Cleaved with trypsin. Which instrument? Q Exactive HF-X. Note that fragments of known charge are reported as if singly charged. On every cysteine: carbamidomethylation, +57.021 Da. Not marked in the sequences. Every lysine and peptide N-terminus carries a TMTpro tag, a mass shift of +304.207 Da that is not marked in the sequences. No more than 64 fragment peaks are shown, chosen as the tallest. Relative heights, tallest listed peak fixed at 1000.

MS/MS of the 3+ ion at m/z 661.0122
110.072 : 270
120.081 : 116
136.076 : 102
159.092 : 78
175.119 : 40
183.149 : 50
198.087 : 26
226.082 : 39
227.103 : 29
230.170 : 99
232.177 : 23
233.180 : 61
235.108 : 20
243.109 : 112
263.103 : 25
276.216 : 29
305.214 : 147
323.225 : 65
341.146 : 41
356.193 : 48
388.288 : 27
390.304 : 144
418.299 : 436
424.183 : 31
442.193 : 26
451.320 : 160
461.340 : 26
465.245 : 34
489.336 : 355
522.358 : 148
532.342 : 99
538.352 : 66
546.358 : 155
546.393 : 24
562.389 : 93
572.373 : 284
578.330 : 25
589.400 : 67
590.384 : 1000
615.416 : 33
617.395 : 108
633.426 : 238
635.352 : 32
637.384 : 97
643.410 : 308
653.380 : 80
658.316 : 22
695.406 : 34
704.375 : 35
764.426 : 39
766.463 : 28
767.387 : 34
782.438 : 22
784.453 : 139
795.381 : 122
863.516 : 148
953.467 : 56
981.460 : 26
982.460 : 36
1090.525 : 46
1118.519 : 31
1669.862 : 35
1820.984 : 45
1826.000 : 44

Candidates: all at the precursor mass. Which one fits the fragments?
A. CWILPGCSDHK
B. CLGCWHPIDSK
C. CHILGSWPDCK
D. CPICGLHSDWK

Answer B: CLGCWHPIDSK.

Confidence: very strong, 99%
Peak annotations:
m/z 451.320: y1
m/z 538.352: y2
m/z 653.380: y3
m/z 766.463: y4
m/z 863.516: y5
m/z 465.245: b1
m/z 578.330: b2
m/z 635.352: b3
m/z 795.381: b4
m/z 981.460: b5
m/z 1118.519: b6
m/z 767.387: a4
m/z 953.467: a5
m/z 1090.525: a6
m/z 110.072: immonium H
m/z 159.092: immonium W
m/z 305.214: cleaved tag